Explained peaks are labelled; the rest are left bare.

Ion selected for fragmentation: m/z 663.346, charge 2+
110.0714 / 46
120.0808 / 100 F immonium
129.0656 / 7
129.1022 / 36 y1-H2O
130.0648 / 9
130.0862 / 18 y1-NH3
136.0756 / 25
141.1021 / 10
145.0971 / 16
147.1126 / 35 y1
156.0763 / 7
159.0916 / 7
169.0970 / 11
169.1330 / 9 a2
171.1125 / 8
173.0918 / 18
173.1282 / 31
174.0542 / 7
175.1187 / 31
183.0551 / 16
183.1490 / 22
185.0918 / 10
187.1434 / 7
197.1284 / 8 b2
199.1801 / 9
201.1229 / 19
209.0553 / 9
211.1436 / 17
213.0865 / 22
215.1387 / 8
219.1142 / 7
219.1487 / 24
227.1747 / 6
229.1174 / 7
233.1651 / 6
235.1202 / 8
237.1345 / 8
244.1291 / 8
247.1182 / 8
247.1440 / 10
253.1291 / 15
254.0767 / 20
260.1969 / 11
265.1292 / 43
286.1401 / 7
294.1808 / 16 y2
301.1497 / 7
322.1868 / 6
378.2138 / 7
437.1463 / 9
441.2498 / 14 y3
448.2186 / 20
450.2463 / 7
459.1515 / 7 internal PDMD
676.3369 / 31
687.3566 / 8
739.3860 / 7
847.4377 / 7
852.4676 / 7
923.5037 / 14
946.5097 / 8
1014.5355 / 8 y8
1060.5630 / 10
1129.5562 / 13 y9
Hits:
1) VPDMDTLIFFK, 0.99
PTMs: none
Molecular formula: C63H96N12O17S
Monoisotopic mass: 1324.6737 Da
Backbone bonds with an ion: 5 of 10
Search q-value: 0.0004
Measured neutral mass: 1324.677 Da

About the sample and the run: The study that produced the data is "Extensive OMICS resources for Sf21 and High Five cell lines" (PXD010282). Species in the dataset: Spodoptera frugiperda and Trichoplusia ni. Experimental condition: strain: Sf21; material: cells; extract: tryptic peptides, high pH reversed-phase prefractionated; method: MaxQuant Andromeda peak list, HCD FTMS. Protease: trypsin. The software merged each recognised isotope cluster into one peak at charge 1.